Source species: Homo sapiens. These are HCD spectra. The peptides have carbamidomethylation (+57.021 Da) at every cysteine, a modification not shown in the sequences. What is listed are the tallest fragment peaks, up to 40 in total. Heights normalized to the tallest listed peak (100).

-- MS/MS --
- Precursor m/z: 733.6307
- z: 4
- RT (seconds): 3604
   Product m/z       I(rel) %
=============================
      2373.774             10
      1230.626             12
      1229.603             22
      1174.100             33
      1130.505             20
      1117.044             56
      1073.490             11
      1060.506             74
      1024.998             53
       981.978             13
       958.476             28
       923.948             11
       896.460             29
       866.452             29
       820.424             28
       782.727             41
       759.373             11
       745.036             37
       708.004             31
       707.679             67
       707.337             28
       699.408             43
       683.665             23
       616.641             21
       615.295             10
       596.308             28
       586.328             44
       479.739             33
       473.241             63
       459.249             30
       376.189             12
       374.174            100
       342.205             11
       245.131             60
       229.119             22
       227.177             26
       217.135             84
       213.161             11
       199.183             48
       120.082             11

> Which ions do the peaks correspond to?
374.174 [b3], 217.135 [a2], 1060.506 [y19++], 473.241 [b4], 245.131 [b2], 1117.044 [y20++], 1024.998 [y18++], 199.183 [int(LI-CO)], 586.328 [b5], 699.408 [b6], 782.727 [y21+++], 745.036 [y20+++], 479.739 [y7++], 459.249 [y3], 866.452 [y15++], 896.460 [y24+++], 707.337 [y19+++], 596.308 [y4], 958.476 [y7], 820.424 [y22+++], 227.177 [int(LI)], 683.665 [y18+++], 229.119 [int(EV)], 1229.603 [y10], 1130.505 [y9], 376.189 [int(FEV)], 342.205 [int(EVL)], 923.948 [y16++], 120.082 [Imm-F], 1073.490 [y8], 759.373 [y5], 213.161 [int(VL)], 615.295 [y10++]

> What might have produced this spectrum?
PFEVLIIASDDGFKAVVGDAQYHHFR (0.99)